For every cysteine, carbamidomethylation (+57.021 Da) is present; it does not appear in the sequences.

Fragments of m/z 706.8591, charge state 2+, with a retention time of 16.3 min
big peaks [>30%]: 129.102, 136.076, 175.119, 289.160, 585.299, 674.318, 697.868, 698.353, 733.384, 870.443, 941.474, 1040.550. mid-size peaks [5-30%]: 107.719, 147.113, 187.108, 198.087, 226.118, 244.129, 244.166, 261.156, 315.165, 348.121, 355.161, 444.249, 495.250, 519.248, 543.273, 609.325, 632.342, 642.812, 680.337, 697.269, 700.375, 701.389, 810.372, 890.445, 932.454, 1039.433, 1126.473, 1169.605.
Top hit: KDEVAHTLTENR
Match confidence: 99%
Mods: none | Theoretical neutral mass: 1411.7056 Da | Matched intensity: 58% | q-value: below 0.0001 | Source protein: non-specific serine/threonine protein kinase (100122383, A0A7M7GFK0) | Protein's organism: Nasonia vitripennis | Order not fixed by the main ion series: T9-E10
Peak identities:
mz,ion
175.119,y1
289.160,y2
519.248,y4
632.342,y5
733.384,y6
870.443,y7
941.474,y8
1040.550,y9
585.299,y10^2
642.812,y11^2
244.129,b2
543.273,b5
680.337,b6
226.118,b2-H2O
355.161,b3-H2O
698.353,prec-NH3^2

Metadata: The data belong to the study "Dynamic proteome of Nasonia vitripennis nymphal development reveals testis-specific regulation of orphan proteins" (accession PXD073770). This sample is of Nasonia vitripennis origin. The sample was digested using trypsin. Which instrument? Q Exactive HF.